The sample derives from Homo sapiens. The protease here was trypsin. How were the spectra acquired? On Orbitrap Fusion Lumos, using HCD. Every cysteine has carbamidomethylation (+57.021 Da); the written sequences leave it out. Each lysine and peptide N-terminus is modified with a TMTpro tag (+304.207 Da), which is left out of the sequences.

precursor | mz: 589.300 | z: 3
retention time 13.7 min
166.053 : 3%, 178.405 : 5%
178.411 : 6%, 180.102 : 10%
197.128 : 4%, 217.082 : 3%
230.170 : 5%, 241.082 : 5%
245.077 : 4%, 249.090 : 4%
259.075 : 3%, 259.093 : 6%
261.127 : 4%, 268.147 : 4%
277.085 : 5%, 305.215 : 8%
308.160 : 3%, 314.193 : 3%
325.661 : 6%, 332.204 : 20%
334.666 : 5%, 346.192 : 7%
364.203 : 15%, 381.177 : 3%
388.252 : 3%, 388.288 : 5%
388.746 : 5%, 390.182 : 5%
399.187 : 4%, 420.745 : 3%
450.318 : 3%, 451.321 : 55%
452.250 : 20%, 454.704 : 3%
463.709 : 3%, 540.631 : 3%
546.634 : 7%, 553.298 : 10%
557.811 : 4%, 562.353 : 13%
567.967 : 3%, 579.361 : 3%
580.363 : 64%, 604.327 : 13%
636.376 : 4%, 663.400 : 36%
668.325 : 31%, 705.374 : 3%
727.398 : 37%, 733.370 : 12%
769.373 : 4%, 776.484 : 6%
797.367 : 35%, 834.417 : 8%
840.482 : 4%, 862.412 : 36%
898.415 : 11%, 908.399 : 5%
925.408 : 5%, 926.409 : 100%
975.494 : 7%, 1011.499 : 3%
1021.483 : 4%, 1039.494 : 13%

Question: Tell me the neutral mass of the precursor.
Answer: 1764.878 Da, where the mass equals 3 times (m/z − 1.00728).

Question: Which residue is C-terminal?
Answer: K (lysine).

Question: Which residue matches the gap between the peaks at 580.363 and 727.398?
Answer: Gap of 147.035 observed, consistent with residue mass 147.035 for methionine (M) with oxidation.

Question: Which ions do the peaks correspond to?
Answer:
mz,ion
451.321,y1 +K
580.363,y2 +E
727.398,y3 +M(+15.99)
364.203,y3^2+
840.482,y4 +I
420.745,y4^2+
452.250,b1 +M(+15.99)
553.298,b2 +T
668.325,b3 +D
797.367,b4 +E
926.409,b5 +E
1039.494,b6 +I
562.353,y2-H2O
663.400,y3-CH4SO
332.204,y3-CH4SO^2+
776.484,y4-CH4SO
388.746,y4-CH4SO^2+
604.327,b3-CH4SO
733.370,b4-CH4SO
862.412,b5-CH4SO
908.399,b5-H2O
975.494,b6-CH4SO
1021.483,b6-H2O
769.373,a4
898.415,a5
1011.499,a6
567.967,prec-CH4SO^3+
217.082,internal-TD
241.082,internal-EE-H2O
245.077,internal-DE
249.090,internal-M(+15.99)E-CO
259.075,internal-M(+15.99)E-H2O
259.093,internal-EE
261.127,internal-IM(+15.99)
277.085,internal-M(+15.99)E
305.215,intact tag

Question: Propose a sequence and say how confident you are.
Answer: {"M(+15.99)TDEEIM(+15.99)EK": "confident, 99%"}

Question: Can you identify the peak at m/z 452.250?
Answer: Ion b1 is the peak at m/z 452.250: the first residue (M), charge 1+.

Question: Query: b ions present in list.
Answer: b1, b2, b3, b4, b5 and b6.